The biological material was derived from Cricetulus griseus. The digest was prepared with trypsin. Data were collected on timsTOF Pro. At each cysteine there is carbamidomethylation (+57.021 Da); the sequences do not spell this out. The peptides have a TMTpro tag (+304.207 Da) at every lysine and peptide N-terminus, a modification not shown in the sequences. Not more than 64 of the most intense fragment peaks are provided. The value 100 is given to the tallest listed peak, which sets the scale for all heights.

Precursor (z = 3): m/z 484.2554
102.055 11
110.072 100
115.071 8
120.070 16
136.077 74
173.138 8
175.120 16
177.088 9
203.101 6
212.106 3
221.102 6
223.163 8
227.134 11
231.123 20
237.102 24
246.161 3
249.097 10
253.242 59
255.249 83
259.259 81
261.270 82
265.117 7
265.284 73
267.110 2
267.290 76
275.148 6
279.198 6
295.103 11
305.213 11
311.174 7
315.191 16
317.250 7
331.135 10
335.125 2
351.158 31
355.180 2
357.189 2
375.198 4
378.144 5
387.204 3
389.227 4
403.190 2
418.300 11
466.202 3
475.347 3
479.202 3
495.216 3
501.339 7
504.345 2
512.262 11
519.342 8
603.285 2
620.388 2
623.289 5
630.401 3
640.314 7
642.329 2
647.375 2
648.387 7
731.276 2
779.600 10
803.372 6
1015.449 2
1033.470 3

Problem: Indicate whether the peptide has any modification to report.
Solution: Modifications to report: none.

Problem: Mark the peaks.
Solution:
175.120,y1
375.198,y3
512.262,y4
640.314,y5
803.372,y6
1033.470,y8
418.300,b1
519.342,b2
648.387,b3
357.189,y3-H2O
623.289,y5-NH3
1015.449,y8-H2O
501.339,b2-H2O
620.388,a3
466.202,int. QHEA
102.055,immonium E
110.072,immonium H
136.077,immonium Y
305.213,cleaved tag

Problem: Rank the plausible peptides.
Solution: ITEYQHEAR - almost certain

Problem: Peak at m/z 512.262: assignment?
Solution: Ion y4 is the peak at m/z 512.262: the last 4 residues (HEAR), charge 1+.

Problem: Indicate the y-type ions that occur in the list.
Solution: y1, y3, y4, y5, y6 and y8.